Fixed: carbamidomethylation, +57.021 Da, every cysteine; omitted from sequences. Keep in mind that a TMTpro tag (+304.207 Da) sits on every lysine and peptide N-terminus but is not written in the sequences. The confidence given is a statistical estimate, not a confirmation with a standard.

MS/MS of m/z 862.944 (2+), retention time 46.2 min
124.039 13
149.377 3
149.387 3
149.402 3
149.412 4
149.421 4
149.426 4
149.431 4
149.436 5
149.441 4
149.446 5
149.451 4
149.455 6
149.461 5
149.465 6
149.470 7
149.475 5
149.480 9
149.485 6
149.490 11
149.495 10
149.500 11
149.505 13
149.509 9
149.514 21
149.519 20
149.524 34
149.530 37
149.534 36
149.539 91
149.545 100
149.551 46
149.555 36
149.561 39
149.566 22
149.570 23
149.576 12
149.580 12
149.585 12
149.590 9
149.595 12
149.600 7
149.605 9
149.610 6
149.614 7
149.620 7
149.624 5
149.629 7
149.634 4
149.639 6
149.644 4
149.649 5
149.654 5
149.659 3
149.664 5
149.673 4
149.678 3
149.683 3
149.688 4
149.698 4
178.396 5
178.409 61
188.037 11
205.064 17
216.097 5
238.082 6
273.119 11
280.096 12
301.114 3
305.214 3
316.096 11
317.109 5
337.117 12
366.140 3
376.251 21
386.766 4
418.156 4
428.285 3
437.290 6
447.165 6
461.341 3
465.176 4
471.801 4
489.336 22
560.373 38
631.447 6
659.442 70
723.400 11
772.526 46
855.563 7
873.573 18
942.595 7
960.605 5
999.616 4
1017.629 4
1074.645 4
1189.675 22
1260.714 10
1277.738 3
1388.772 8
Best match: AIAVLTSGGDAQGM(ox)N, probability 0.99
PTMs: oxidation on M14
Formula: C65[13C]7H122N18[15N]2O26S
Theoretical neutral mass: 1723.8735 Da
Protein: ATP-dependent 6-phosphofructokinase, muscle type (PFKM, P08237)
Protein positions: 17-31
Cleavage: one end was not made by the enzyme
Stretches of unproven order: M14-N15
Matched peaks: y2 = 280.10 | y3 = 337.12 | y4 = 465.18 | b1 = 376.25 | b2 = 489.34 | b3 = 560.37 | b4 = 659.44 | b5 = 772.53 | b6 = 873.57 | b7 = 960.61 | b8 = 1017.63 | b9 = 1074.65 | b10 = 1189.68 | b11 = 1260.71 | b12 = 1388.77 | y2-CH4SO = 216.10 | y3-CH4SO = 273.12 | y4-H2O = 447.17 | b6-H2O = 855.56 | b7-H2O = 942.60 | b8-H2O = 999.62 | a2 = 461.34 | a4 = 631.45 | GGDA internal = 301.11 | SGGD internal = 317.11 | whole tag = 305.21

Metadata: The specimen is from Homo sapiens. The sample: strain: HCT116; material: cell lysate; extract: soluble fraction after 48-58 °C heat gradient; multiplexed treatments: water control, O-acetyl-ADP-ribose, ADP-ribose, nicotinamide, NAD, AMP (1 mM each). The digest was prepared with trypsin. The peptide ions were fragmented by HCD; the mass spectrometer was Orbitrap Fusion Lumos.